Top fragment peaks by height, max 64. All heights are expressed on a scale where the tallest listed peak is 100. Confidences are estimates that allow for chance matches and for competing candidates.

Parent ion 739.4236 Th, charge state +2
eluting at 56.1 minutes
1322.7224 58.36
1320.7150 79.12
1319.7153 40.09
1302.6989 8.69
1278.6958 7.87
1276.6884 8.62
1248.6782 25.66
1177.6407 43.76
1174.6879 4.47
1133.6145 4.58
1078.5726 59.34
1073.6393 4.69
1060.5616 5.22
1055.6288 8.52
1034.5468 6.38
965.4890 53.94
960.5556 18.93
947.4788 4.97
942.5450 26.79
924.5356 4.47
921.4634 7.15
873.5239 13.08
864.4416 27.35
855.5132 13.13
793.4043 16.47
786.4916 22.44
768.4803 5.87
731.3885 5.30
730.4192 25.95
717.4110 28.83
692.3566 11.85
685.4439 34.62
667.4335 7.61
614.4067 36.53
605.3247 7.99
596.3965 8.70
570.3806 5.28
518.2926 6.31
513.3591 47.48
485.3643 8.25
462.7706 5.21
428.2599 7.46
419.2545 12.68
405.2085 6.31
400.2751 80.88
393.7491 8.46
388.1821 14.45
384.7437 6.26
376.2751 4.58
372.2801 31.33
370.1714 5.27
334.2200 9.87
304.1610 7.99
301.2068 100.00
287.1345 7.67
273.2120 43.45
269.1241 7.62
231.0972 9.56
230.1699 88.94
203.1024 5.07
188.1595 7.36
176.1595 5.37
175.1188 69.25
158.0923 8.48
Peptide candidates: {"[TMT6plex]-AVLTATSSLTER": "99%"}
Calculated monoisotopic mass: 1476.8351 Da | Precursor error: -1.6 ppm | Share of listed intensity explained: 73% | Bond coverage: 11 of 11 | Precursor neutral mass: 1476.833 Da | Stretches of unproven order: none
Peak annotations: 158.0923 [y1-NH3], 175.1188 [y1], 203.1024 [internal TE-CO], 230.1699 [whole tag], 231.0972 [internal TE], 273.2120 [a1], 287.1345 [y2-NH3], 301.2068 [b1], 304.1610 [y2], 372.2801 [a2], 388.1821 [y3-NH3], 400.2751 [b2], 405.2085 [y3], 485.3643 [a3], 513.3591 [b3], 518.2926 [y4], 596.3965 [b4-H2O], 605.3247 [y5], 614.4067 [b4], 667.4335 [b5-H2O], 685.4439 [b5], 692.3566 [y6], 730.4192 [p-H2O++], 768.4803 [b6-H2O], 786.4916 [b6], 793.4043 [y7], 855.5132 [b7-H2O], 864.4416 [y8], 873.5239 [b7], 942.5450 [b8-H2O], 947.4788 [y9-H2O], 960.5556 [b8], 965.4890 [y9], 1055.6288 [b9-H2O], 1060.5616 [y10-H2O], 1073.6393 [b9], 1078.5726 [y10], 1174.6879 [b10], 1177.6407 [y11]

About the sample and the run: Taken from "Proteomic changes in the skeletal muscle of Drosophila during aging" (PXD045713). Taxonomy: Drosophila melanogaster. Sample conditions: run type: fraction series; strain: w1118; material: thorax (skeletal muscle), male; mixed conditions: age 1 week and 8 weeks; fraction: 1. Proteolysis: trypsin. Spectra from Orbitrap Fusion, fragmentation method HCD.